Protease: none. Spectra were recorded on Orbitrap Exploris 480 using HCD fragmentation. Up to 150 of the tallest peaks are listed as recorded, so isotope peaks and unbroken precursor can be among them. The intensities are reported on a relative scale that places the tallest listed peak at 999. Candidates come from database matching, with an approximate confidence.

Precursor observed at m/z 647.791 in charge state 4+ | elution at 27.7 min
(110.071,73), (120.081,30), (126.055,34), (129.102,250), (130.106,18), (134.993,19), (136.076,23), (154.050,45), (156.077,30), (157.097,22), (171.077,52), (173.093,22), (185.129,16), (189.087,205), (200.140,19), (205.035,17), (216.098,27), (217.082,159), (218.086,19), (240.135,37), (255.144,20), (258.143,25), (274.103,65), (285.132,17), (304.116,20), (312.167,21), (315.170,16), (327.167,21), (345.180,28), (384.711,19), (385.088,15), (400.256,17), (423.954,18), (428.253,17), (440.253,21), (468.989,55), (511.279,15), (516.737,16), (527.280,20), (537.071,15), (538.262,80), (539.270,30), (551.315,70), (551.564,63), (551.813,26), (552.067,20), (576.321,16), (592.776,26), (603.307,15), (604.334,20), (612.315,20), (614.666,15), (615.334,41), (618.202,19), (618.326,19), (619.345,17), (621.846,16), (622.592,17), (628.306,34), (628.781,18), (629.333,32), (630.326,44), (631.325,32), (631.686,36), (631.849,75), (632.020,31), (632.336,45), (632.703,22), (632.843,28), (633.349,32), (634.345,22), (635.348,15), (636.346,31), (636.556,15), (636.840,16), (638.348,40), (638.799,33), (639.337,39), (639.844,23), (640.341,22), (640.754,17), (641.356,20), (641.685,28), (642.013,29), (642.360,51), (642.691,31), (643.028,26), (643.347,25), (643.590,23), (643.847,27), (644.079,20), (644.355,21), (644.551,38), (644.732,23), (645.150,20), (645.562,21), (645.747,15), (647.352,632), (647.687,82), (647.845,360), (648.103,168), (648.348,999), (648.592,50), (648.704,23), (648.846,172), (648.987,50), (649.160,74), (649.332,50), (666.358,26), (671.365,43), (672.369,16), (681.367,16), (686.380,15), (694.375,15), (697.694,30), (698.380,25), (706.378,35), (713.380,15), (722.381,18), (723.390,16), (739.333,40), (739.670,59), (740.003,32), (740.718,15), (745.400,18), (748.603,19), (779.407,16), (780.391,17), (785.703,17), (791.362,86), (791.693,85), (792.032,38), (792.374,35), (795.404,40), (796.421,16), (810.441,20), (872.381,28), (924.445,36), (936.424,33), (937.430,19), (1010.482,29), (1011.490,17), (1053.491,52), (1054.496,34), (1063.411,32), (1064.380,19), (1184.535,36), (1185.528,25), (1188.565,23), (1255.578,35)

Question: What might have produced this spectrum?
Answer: SEGVTNEKGTDSQAMEEEKPEGHV
ID confidence: 99%

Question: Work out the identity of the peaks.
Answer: immonium H (110.071) | a(2)+ (189.087) | b(2)+ (217.082) | b(2)+ iso1 (218.086) | int GVT-H2O (240.135) | y(2)+ (255.144) | int GVT (258.143) | b(3)+ (274.103) | int TDS (304.116) | y(3)+ (312.167) | int VTN (315.170) | y(5)+ (538.262) | y(5)+ iso1 (539.270) | y(10)++ (592.776) | y(6)+ (666.358) | y(20)+++ (739.333) | y(20)+++ iso1 (739.670) | y(20)+++ iso2 (740.003) | y(22)+++ (791.362) | y(22)+++ iso1 (791.693) | y(22)+++ iso2 (792.032) | y(7)+ (795.404) | y(16)++ (872.381) | y(8)+ (924.445) | y(17)++ (936.424) | y(9)+ (1053.491) | y(9)+ iso1 (1054.496) | y(10)+ (1184.535) | y(10)+ iso1 (1185.528) | y(11)+ (1255.578)

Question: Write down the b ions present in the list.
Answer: b2 and b3.

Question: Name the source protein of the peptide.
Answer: Peptidyl-prolyl cis-trans isomerase FKBP5 (FKBP5, Q13451, Homo sapiens), residues 434 to 457.

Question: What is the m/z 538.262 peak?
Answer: The peak at m/z 538.262 belongs to y(5)+, i.e. the last 5 residues (PEGHV), charge 1+.